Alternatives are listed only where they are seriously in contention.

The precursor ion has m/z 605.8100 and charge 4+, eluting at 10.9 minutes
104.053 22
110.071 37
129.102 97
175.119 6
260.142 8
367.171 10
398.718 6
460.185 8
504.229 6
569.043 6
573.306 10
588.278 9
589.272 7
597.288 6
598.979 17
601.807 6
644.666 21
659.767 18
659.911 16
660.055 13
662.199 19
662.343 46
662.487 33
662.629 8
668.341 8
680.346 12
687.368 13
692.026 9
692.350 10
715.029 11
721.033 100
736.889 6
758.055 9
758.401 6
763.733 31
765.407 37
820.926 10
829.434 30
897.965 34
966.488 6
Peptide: MKSAAHHQGLSEQQVLENRTR
Confidence in the match: 0.99
Elemental formula: C99H166N36O33S | Monoisotopic mass: 2419.2139 Da | Protein: P-type Ca(2+) transporter (Amuc_0218, B2UMB2) | Species: Akkermansia muciniphila | Neutral mass: 2419.211 Da | Residues the ladder does not order: S11-T20
Peak identities: 721.033 = y19³⁺, 765.407 = y13²⁺, 110.071 = immonium H, 897.965 = y15²⁺, 763.733 = y20³⁺, 829.434 = y14²⁺, 104.053 = immonium M, 644.666 = y16³⁺, 598.979 = y15³⁺, 680.346 = y11²⁺, 367.171 = internal SAAH, 820.926 = y14-NH3²⁺, 692.026 = y18³⁺, 668.341 = y17³⁺, 260.142 = b2, 736.889 = y12²⁺, 175.119 = y1, 966.488 = y16²⁺

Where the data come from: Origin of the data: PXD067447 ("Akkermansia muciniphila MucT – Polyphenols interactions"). The biological material was derived from Akkermansia muciniphila ATCC BAA-835. Experimental condition: strain: MucT (ATCC BAA-835); material: cells; medium: basal medium; treatment: vehicle control; time: 21 h. Digestion was done with trypsin. Instrument: Orbitrap Exploris 480 (fragmentation by HCD).